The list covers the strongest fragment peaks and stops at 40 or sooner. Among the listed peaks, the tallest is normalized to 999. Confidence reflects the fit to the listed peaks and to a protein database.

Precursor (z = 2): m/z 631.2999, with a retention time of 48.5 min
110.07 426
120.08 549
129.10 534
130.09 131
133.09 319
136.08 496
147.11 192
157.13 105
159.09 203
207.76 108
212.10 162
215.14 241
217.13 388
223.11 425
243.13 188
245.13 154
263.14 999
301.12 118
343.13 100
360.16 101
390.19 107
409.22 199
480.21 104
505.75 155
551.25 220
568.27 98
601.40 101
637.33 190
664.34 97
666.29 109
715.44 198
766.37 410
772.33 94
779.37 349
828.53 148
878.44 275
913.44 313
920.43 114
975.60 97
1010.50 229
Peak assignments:
  263.14 y2 +PF
  212.10 b2 +NP
  568.27 b6
  772.33 b8 +M(ox)G
  245.13 y2-H2O
  360.16 y3-NH3
  480.21 b5-NH3
  551.25 b6-NH3
  120.08 imm(F)
Potential peptides: {"NPEGVAM(ox)GINPF": "favoured, 80%", "SYPFEIDSFR via the M+1 peak": "outside chance, 5%", "another sequence or form": "outside chance, 15%"}
The evidence is split between these peptides.

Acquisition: Digestion protease: trypsin. MS/MS on Q Exactive, fragmentation by HCD.